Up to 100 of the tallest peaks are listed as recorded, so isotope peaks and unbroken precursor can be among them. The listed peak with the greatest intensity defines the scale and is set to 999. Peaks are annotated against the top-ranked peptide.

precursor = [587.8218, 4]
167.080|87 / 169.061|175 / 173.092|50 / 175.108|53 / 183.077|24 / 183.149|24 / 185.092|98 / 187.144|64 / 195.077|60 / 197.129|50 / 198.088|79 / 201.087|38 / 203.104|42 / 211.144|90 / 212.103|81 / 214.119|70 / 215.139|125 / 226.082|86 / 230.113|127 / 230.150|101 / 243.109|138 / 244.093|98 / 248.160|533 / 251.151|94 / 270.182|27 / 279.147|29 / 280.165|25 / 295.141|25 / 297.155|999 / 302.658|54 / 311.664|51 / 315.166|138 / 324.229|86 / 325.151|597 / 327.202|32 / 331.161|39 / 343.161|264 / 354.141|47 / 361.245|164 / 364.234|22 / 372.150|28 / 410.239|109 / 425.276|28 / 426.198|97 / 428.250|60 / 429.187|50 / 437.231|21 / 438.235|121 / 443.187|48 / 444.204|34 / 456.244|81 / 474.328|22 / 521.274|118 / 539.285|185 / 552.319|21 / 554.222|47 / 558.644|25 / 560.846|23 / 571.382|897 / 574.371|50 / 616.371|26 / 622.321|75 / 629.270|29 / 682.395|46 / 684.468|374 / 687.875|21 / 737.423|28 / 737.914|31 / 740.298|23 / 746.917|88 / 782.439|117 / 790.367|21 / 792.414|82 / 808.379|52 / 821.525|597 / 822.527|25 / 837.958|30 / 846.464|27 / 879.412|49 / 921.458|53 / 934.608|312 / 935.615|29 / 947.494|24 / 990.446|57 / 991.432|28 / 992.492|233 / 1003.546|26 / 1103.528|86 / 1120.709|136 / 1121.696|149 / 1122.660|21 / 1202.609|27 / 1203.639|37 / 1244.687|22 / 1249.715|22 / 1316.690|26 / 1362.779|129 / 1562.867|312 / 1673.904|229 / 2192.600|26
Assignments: 248.16 [y(2) +TK]; 361.25 [y(3) +I]; 474.33 [y(4) +L]; 571.38 [y(5) +P]; 684.47 [y(6) +L]; 821.53 [y(7) +H]; 934.61 [y(8) +L]; 560.85 [y(9)^2 +W]; 1362.78 [y(11) +NQ]; 1562.87 [y(13) +AE]; 244.09 [b(3) +EGG]; 343.16 [b(4) +V]; 456.24 [b(5) +I]; 230.15 [y(2)-H2O]; 1673.90 [y(14)-NH3]; 169.06 [b(2)-H2O]; 226.08 [b(3)-H2O]; 325.15 [b(4)-H2O]; 438.24 [b(5)-H2O]; 539.29 [b(6)-H2O]; 315.17 [a(4)]; 428.25 [a(5)]; 173.09 [int AE-CO]; 175.11 [int TT-CO]; 183.08 [int AE-H2O]; 183.15 [int LP-CO]; 185.09 [int TT-H2O]; 187.14 [int IT-CO]; 197.13 [int IT-H2O]; 201.09 [int AE]; 203.10 [int TT]; 211.14 [int LP]; 212.10 [int TQ-H2O]; 214.12 [int GGV]; 215.14 [int IT]; 230.11 [int TQ]; 243.11 [int NQ]; 251.15 [int LH]; 270.18 [int GVI]; 324.23 [int LPL]; 327.20 [int GGVI]; 331.16 [int TTQ]; 354.14 [int ENQ-H2O]; 364.23 [int LHL]; 372.15 [int ENQ]; 425.28 [int PLIT]; 429.19 [int NQW]; 437.23 [int WLH]; 443.19 [int QAEN]; 822.53 [y(7) 13C]; 935.62 [y(8) 13C]
Hits:
#1 EGGVITTQAENQWLHLPLITK (0.99)
Modified residues: none
Error: +1.9 ppm
Explained intensity: 66%
Source protein: PABS domain-containing protein (SMACR_06606, A0A8S8ZQ55)
Stretches of unproven order: E1-G3, T6-Q8, A9-E10, N11-Q12, T20-K21

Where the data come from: The specimen is from Sordaria macrospora. The sample: strain: R19027 (wild type); genotype: wild type; genome: PRJNA391581; material: mycelium; time: 7 days; medium: BMM liquid medium; method: trypsin digestion, pH 8. Digestion was done with trypsin.